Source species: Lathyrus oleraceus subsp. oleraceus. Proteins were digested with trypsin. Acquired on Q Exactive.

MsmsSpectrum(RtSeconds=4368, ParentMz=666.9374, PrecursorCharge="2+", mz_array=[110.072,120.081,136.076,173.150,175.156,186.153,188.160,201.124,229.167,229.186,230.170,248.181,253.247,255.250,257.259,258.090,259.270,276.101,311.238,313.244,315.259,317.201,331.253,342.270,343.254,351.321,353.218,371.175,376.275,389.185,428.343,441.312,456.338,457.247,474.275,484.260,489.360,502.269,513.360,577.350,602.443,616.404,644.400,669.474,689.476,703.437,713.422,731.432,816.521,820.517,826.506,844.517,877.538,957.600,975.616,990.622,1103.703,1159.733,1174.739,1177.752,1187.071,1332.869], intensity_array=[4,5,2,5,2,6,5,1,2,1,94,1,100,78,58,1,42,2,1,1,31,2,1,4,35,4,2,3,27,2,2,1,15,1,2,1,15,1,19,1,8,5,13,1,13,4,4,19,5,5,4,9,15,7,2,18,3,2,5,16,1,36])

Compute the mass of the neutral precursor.
1331.860 Da [(m/z − 1.00728) × 2].

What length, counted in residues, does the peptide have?
Number of residues: 8.

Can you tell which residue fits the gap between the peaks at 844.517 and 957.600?
The gap is 113.083, which matches leucine or isoleucine (L/I), residue mass 113.084.

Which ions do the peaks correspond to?
376.275 is y1, 489.360 is y2, 602.443 is y3, 689.476 is y4, 820.517 is y5, 877.538 is y6, 990.622 is y7, 343.254 is b1, 456.338 is b2, 513.360 is b3, 644.400 is b4, 731.432 is b5, 844.517 is b6, 957.600 is b7, 713.422 is b5-H2O, 826.506 is b6-H2O, 315.259 is a1, 428.343 is a2, 616.404 is a4, 703.437 is a5, 816.521 is a6, 1332.869 is p, 258.090 is int GMS-H2O, 276.101 is int GMS, 389.185 is int LGMS, 230.170 is whole tag

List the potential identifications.
[TMT6plex]-ILGMSLLK[TMT6plex]
Confidence: very high, 99%
Also possible: none in contention